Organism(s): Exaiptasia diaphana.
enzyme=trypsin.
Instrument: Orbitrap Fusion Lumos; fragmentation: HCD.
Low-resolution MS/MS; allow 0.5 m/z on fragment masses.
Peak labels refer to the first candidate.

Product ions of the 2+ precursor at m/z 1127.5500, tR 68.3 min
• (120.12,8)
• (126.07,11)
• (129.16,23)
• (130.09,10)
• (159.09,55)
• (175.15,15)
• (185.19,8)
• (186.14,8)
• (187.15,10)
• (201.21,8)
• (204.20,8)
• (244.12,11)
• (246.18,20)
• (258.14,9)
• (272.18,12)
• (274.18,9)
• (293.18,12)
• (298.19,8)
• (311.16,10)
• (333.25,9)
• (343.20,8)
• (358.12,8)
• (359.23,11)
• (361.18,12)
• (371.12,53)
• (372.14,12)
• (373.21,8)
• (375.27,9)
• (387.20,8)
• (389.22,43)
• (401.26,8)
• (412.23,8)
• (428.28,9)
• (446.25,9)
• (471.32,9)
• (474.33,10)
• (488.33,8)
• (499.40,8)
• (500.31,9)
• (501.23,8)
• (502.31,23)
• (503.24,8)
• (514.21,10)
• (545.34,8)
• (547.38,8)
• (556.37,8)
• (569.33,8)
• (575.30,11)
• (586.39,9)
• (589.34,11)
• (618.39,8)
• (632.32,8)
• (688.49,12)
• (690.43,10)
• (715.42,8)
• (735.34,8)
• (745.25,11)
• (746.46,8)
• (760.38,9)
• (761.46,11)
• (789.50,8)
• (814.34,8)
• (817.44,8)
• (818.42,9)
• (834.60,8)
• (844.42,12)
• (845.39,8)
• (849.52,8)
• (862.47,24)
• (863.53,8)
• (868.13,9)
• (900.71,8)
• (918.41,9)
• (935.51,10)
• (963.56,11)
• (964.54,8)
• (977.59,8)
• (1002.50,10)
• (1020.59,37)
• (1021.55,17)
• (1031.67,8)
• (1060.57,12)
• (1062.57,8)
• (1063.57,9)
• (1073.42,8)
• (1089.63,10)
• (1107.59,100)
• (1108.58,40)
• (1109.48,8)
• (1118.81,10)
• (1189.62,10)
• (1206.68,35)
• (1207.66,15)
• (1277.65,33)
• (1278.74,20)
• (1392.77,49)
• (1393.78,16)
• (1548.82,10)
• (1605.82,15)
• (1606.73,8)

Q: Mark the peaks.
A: imm. F (120.12) | imm. W (159.09) | y1+ or a2+ (175.15) | b2-H2O+ (185.19) | y2+ (246.18) | y3+ (359.23) | a3+ (361.18) | b3-H2O+ (371.12) | b3-H2O+ isotope (372.14) | b3+ (389.22) | y4-NH3+ (471.32) | a4+ (474.33) | y4+ (488.33) | b4+ (502.31) | b4+ isotope (503.24) | y5+ (589.34) | y6+ (690.43) | a7+ (735.34) | y7+ (761.46) | a8+ (834.60) | b8-H2O+ (844.42) | b8+ or y8+ (862.47) | y9+ (963.56) | y9+ isotope (964.54) | b9+ (977.59) | y10+ (1020.59) | y10+ isotope (1021.55) | y11-H2O+ (1089.63) | y11+ (1107.59) | y11+ isotope (1108.58) | parent-H2O++ (1118.81) | y12-NH3+ (1189.62) | y12+ (1206.68) | y12+ isotope (1207.66) | y13+ (1277.65) | y13+ isotope (1278.74) | y14+ (1392.77) | y14+ isotope (1393.78) | y16+ (1548.82) | y17+ (1605.82) | y17+ isotope (1606.73)

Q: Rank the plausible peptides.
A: DSWIFGGVDAVSGTTATTEIAR [secure, 99%]

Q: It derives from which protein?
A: Glutamate carboxypeptidase 2 (A0A913XF47), residues 386 to 407.

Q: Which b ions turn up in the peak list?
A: b3, b4 and b9.